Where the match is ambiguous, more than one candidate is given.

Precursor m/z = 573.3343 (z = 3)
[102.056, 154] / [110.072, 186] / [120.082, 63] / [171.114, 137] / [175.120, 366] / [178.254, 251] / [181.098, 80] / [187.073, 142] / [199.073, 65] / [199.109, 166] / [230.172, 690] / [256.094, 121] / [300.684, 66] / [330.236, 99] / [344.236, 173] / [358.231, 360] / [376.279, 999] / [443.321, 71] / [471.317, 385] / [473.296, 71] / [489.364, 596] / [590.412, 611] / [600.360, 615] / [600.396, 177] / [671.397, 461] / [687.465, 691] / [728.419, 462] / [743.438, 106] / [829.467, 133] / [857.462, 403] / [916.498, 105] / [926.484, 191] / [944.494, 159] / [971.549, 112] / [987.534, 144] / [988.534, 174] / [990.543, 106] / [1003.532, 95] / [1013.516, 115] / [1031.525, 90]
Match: [+229.1629]-QIEAGESSPTIK[+229.1629] [99%]
Formula: C69[13C]8H130N16[15N]2O25
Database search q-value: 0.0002
Protein: Transcriptional regulator, XRE family (Dhaf_0945, B8FYC1)
Taxon: Desulfitobacterium hafniense
Order taken from the database: none
Ion assignments: 102.06 Imm-E, 171.11 int PT-CO, 181.10 int PT-H2O, 187.07 int GE, 199.11 int PT, 230.17 tag ion, 330.24 a1, 344.24 y4^2+, 358.23 b1, 376.28 y1, 443.32 a2, 471.32 b2, 489.36 y2, 590.41 y3, 600.36 b3, 671.40 b4, 687.47 y4, 728.42 b5, 829.47 a6, 857.46 b6, 916.50 a7, 926.48 b7-H2O, 944.49 b7, 1003.53 a8, 1013.52 b8-H2O, 1031.53 b8

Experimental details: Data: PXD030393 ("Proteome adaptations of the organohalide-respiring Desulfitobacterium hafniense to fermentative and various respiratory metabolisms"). This sample is of Desulfitobacterium hafniense DCB-2 origin. Sample conditions: strain: DCB-2; material: cells; extract: OFF-Gel peptide fraction; fraction: 02. Cleaved with trypsin. Mass spectrometer Orbitrap Fusion Lumos, fragmentation HCD.